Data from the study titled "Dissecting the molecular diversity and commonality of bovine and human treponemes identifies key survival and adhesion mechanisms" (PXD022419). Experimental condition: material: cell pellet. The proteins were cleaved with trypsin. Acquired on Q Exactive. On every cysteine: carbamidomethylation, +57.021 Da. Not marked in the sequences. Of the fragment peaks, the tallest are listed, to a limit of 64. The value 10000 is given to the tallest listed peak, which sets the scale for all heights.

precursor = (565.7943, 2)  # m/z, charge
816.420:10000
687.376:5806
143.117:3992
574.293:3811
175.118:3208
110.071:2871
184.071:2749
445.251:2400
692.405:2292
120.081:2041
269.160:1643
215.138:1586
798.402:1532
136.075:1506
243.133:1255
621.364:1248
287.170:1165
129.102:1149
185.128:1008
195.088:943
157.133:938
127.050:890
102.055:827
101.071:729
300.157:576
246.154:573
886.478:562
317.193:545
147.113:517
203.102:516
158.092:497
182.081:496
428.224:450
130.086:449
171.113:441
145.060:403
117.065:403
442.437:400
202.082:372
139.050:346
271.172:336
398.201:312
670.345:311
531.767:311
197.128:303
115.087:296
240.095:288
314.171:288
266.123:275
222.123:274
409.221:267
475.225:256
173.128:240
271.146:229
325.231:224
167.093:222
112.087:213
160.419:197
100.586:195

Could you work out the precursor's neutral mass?
The m/z less the proton mass (1.00728), all multiplied by 2, is 1129.574 Da.

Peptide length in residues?
11 residues in total.

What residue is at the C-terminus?
Arginine [R].

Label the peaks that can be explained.
175.118 [y1]; 246.154 [y2]; 317.193 [y3]; 445.251 [y4]; 574.293 [y5]; 687.376 [y6]; 816.420 [y7]; 145.060 [b2]; 202.082 [b3]; 158.092 [y1-17]; 428.224 [y4-17]; 670.345 [y6-17]; 798.402 [y7-18]; 127.050 [b2-18]; 184.071 [b3-18]; 117.065 [a2]; 143.117 [internal GI-28]; 171.113 [internal GI]; 215.138 [internal IE-28]; 243.133 [internal IE]; 300.157 [internal GIE]; 101.071 [imm Q]; 102.055 [imm E]; 112.087 [imm R-17]

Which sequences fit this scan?
#1 GSGIELEQAAR | 99%

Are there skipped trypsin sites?
Missed cleavages: none.